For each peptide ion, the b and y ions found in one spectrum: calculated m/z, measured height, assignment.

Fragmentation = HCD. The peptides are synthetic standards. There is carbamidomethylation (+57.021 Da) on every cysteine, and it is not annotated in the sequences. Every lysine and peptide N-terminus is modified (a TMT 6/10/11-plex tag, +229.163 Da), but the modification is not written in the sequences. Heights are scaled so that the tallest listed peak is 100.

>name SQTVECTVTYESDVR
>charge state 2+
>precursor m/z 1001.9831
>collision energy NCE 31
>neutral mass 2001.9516
[175.119, 12%] [y1]|[274.187, 100%] [y2]|
[317.202, 12%] [b1]|[445.261, 6%] [b2]|
[476.246, 11%] [y4]|[546.308, 9%] [b3]|
[605.289, 3%] [y5]|[645.377, 17%] [b4]|
[768.352, 5%] [y6]|[774.419, 16%] [b5]|
[869.400, 6%] [y7]|[934.450, 6%] [b6]|
[1035.498, 4%] [b7]|[1134.566, 13%] [b8]|
[1229.547, 6%] [y10]|[1235.614, 6%] [b9]|
[1358.589, 12%] [y11]|[1729.779, 37%] [b13]
END

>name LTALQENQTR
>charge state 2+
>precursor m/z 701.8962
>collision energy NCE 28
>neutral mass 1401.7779
[175.119, 58%] [y1]|[276.167, 9%] [y2]|
[343.254, 68%] [b1]|[404.225, 8%] [y3]|
[444.302, 44%] [b2]|[515.339, 71%] [b3]|
[518.268, 48%] [y4]|[628.423, 68%] [b4]|
[647.311, 12%] [y5]|[756.482, 50%] [b5]|
[775.369, 22%] [y6]|[885.524, 39%] [b6]|
[888.453, 25%] [y7]|[959.490, 40%] [y8]|
[999.567, 22%] [b7]|[1060.538, 100%] [y9]|
[1127.626, 14%] [b8]|[1228.673, 24%] [b9]
END

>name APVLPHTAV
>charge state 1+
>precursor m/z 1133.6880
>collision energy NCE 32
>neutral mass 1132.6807
[301.207, 30%] [b1]|[398.260, 5%] [b2]|
[427.230, 7%] [y4]|[497.328, 50%] [b3]|
[524.283, 30%] [y5]|[610.413, 100%] [b4]|
[637.367, 6%] [y6]|[707.465, 3%] [b5]|
[833.488, 14%] [y8]|[844.524, 11%] [b6]|
[945.572, 7%] [b7]|[1016.609, 6%] [b8]
END

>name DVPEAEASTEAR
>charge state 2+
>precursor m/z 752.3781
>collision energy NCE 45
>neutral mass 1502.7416
[175.119, 27%] [y1]|[246.156, 29%] [y2]|
[345.197, 100%] [b1]|[375.199, 3%] [y3]|
[444.266, 23%] [b2]|[476.246, 2%] [y4]|
[541.318, 2%] [b3]|[563.278, 3%] [y5]|
[634.315, 10%] [y6]|[670.361, 17%] [b4]|
[741.398, 12%] [b5]|[763.358, 1%] [y7]|
[834.395, 7%] [y8]|[870.441, 7%] [b6]|
[941.478, 2%] [b7]|[963.438, 2%] [y9]|
[1060.491, 8%] [y10]|[1159.559, 6%] [y11]
END

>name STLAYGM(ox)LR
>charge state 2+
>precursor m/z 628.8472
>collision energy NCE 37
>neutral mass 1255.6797
[175.119, 73%] [y1]|[288.203, 22%] [y2]|
[317.202, 25%] [b1]|[418.250, 27%] [b2]|
[492.260, 2%] [y4]|[531.334, 44%] [b3]|
[602.371, 100%] [b4]|[655.323, 2%] [y5]|
[726.360, 2%] [y6]|[765.434, 28%] [b5]|
[822.456, 68%] [b6]|[839.444, 2%] [y7]|
[940.492, 3%] [y8]|[969.491, 7%] [b7]|
[1082.575, 2%] [b8]
END

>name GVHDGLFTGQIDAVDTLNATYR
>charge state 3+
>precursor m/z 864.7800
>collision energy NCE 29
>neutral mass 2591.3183
[175.119, 15%] [y1]|[262.163, 5%] [b3++]|
[287.192, 4%] [b1]|[319.677, 12%] [b4++]|
[348.187, 73%] [b5++]|[386.260, 10%] [b2]|
[404.729, 74%] [b6++]|[439.230, 8%] [y3]|
[478.264, 33%] [b7++]|[510.267, 8%] [y4]|
[523.319, 11%] [b3]|[528.787, 17%] [b8++]|
[557.298, 32%] [b9++]|[621.327, 67%] [b10++]|
[624.310, 18%] [y5]|[638.346, 26%] [b4]|
[677.869, 12%] [b11++]|[695.367, 19%] [b5]|
[735.383, 46%] [b12++]|[737.394, 14%] [y6]|
[770.901, 20%] [b13++]|[808.451, 45%] [b6]|
[820.436, 9%] [b14++]|[838.442, 48%] [y7]|
[953.469, 74%] [y8]|[955.520, 31%] [b7]|
[1052.537, 37%] [y9]|[1056.568, 7%] [b8]|
[1113.589, 8%] [b9]|[1123.574, 53%] [y10]|
[1209.611, 6%] [b21++]|[1238.601, 100%] [y11]|
[1241.648, 11%] [b10]|[1351.685, 40%] [y12]|
[1354.732, 6%] [b11]|[1536.765, 22%] [y14]|
[1637.813, 11%] [y15]
END

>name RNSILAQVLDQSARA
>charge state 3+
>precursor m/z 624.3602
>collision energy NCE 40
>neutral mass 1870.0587
[193.639, 3%] [b1++]|[246.156, 4%] [y2]|
[250.661, 5%] [b2++]|[294.177, 30%] [b3++]|
[317.193, 5%] [y3]|[350.719, 21%] [b4++]|
[386.271, 3%] [b1]|[404.225, 13%] [y4]|
[407.261, 42%] [b5++]|[442.779, 36%] [b6++]|
[506.809, 100%] [b7++]|[532.284, 68%] [y5]|
[556.343, 22%] [b8++]|[587.346, 5%] [b3]|
[612.885, 5%] [b9++]|[647.311, 44%] [y6]|
[670.398, 19%] [b10++]|[700.430, 14%] [b4]|
[734.428, 3%] [b11++]|[760.395, 52%] [y7]|
[813.514, 13%] [b5]|[859.463, 31%] [y8]|
[884.552, 20%] [b6]|[987.522, 11%] [y9]|
[1012.610, 18%] [b7]|[1058.559, 13%] [y10]|
[1111.678, 2%] [b8]|[1171.643, 3%] [y11]
END

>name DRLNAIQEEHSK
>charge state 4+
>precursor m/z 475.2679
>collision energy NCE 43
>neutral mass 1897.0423
[251.153, 6%] [b2++]|[300.687, 15%] [y3++]|
[345.197, 7%] [b1]|[364.716, 13%] [b4++]|
[376.276, 35%] [y1]|[400.235, 34%] [b5++]|
[429.730, 1%] [y5++]|[456.777, 37%] [b6++]|
[463.308, 100%] [y2]|[479.255, 2%] [b10+++]|
[501.298, 2%] [b2]|[508.265, 1%] [b11+++]|
[520.806, 52%] [b7++]|[585.327, 29%] [b8++]|
[585.819, 18%] [y8++]|[600.367, 9%] [y3]|
[649.849, 10%] [b9++]|[728.425, 2%] [b4]|
[729.409, 3%] [y4]|[799.462, 5%] [b5]|
[858.452, 1%] [y5]|[912.546, 5%] [b6]|
[1040.605, 2%] [b7]
END

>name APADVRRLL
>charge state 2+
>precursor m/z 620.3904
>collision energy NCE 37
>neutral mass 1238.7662
[132.102, 4%] [y1]|[245.186, 2%] [y2]|
[301.207, 92%] [b1]|[328.732, 8%] [y5++]|
[386.245, 13%] [y6++]|[398.260, 2%] [b2]|
[401.287, 27%] [y3]|[420.250, 6%] [b6++]|
[469.297, 10%] [b3]|[470.290, 20%] [y8++]|
[498.301, 31%] [b7++]|[554.843, 23%] [b8++]|
[557.388, 3%] [y4]|[584.324, 100%] [b4]|
[656.457, 58%] [y5]|[683.393, 4%] [b5]|
[771.484, 6%] [y6]|[839.494, 4%] [b6]|
[939.573, 16%] [y8]
END

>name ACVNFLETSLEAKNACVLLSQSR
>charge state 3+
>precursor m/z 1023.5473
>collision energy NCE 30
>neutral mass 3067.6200
[175.119, 12%] [y1]|[301.207, 19%] [b1]|
[461.238, 12%] [b2]|[477.242, 12%] [y4]|
[560.306, 6%] [b3]|[590.326, 12%] [y5]|
[674.349, 12%] [b4]|[703.410, 12%] [y6]|
[752.927, 12%] [y11++]|[788.446, 31%] [y12++]|
[821.418, 12%] [b5]|[852.967, 6%] [y13++]|
[909.509, 6%] [y14++]|[934.502, 25%] [b6]|
[953.025, 6%] [y15++]|[961.526, 25%] [b13++]|
[962.509, 25%] [y8]|[1003.549, 25%] [y16++]|
[1018.548, 100%] [b14++]|[1033.546, 6%] [y9]|
[1054.067, 6%] [b15++]|[1063.544, 12%] [b7]|
[1068.070, 12%] [y17++]|[1124.612, 12%] [y18++]|
[1134.082, 6%] [b16++]|[1147.589, 12%] [y10]|
[1164.592, 6%] [b8]|[1183.616, 19%] [b17++]|
[1198.146, 6%] [y19++]|[1240.158, 19%] [b18++]|
[1255.168, 12%] [y20++]|[1296.700, 12%] [b19++]|
[1304.702, 6%] [y21++]|[1384.717, 12%] [y22++]|
[1447.761, 6%] [b22++]|[1493.751, 6%] [b11]
END

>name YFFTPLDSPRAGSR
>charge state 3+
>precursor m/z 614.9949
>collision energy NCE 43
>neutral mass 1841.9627
[175.119, 33%] [y1]|[262.151, 3%] [y2]|
[273.659, 2%] [y5++]|[319.172, 8%] [y3]|
[322.185, 12%] [y6++]|[365.701, 100%] [y7++]|
[390.210, 28%] [y4]|[393.234, 59%] [b1]|
[423.215, 3%] [y8++]|[479.757, 2%] [y9++]|
[528.283, 19%] [y10++]|[540.302, 73%] [b2]|
[578.807, 4%] [y11++]|[643.363, 4%] [y6]|
[652.341, 4%] [y12++]|[687.370, 41%] [b3]|
[725.875, 5%] [y13++]|[730.395, 11%] [y7]|
[788.418, 22%] [b4]|[834.933, 1%] [b13++]|
[845.422, 2%] [y8]|[1055.559, 4%] [y10]|
[1113.582, 2%] [b7]
END

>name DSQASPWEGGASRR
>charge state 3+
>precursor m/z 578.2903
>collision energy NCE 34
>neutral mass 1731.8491
[166.114, 1%] [y2++]|[175.119, 43%] [y1]|
[245.148, 2%] [y4++]|[273.659, 4%] [y5++]|
[302.170, 61%] [y6++]|[345.197, 16%] [b1]|
[366.691, 10%] [y7++]|[418.252, 2%] [y3]|
[432.229, 8%] [b2]|[459.731, 3%] [y8++]|
[508.257, 46%] [y9++]|[546.311, 9%] [y5]|
[551.773, 11%] [y10++]|[560.288, 36%] [b3]|
[603.332, 48%] [y6]|[631.325, 50%] [b4]|
[651.321, 2%] [y12++]|[694.837, 21%] [y13++]|
[718.357, 100%] [b5]|[732.375, 17%] [y7]|
[779.876, 18%] [b13++]|[918.454, 5%] [y8]|
[1001.489, 8%] [b7]|[1015.507, 5%] [y9]|
[1102.539, 2%] [y10]|[1130.532, 5%] [b8]
END

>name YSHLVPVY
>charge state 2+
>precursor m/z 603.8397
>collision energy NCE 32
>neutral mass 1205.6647
[182.081, 5%] [y1]|[281.150, 10%] [y2]|
[365.708, 32%] [b4++]|[378.202, 45%] [y3]|
[393.234, 5%] [b1]|[415.242, 17%] [b5++]|
[463.768, 4%] [b6++]|[477.271, 3%] [y4]|
[480.266, 8%] [b2]|[617.324, 79%] [b3]|
[730.409, 100%] [b4]|[829.477, 90%] [b5]
END

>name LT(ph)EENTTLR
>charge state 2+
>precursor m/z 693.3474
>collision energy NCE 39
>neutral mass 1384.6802
[175.119, 100%] [y1]|[288.203, 14%] [y2]|
[343.254, 47%] [b1]|[389.251, 10%] [y3]|
[490.298, 10%] [y4]|[604.341, 28%] [y5]|
[733.384, 22%] [y6]|[782.353, 5%] [b4]|
[862.427, 36%] [y7]
END